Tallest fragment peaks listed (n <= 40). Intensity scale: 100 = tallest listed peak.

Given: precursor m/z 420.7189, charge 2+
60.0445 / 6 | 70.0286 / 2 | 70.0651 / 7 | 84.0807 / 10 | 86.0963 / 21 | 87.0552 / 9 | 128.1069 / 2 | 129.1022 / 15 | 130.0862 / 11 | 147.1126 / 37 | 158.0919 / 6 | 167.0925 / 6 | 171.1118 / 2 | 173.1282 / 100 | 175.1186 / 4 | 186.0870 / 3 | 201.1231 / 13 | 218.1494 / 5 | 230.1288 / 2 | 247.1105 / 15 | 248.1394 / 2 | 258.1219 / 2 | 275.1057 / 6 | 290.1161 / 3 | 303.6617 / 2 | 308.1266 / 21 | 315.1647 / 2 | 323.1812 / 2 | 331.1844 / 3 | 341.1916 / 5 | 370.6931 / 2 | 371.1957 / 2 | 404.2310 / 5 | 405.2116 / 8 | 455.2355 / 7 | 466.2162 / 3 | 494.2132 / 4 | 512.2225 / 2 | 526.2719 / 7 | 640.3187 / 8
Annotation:
* 147.1126 = y1
* 341.1916 = y2
* 455.2355 = y4
* 526.2719 = y5
* 640.3187 = y6
* 201.1231 = b2
* 315.1647 = b3
* 129.1022 = y1-H2O
* 130.0862 = y1-NH3
* 323.1812 = y2-H2O
* 60.0445 = a1
* 173.1282 = a2
* 158.0919 = NA-CO internal
* 186.0870 = NA internal
* 84.0807 = imm. K-NH3
* 86.0963 = imm. L/I
* 87.0552 = imm. N
Best candidate: SINAGGH[Carbamidomethyl]K, more likely than not, 75%

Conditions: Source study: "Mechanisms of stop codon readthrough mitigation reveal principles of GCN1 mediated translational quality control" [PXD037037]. Organisms in this study: Caenorhabditis elegans and Homo sapiens. The peptides come from proteins digested with trypsin. Instrument = Q Exactive HF; fragmentation = HCD.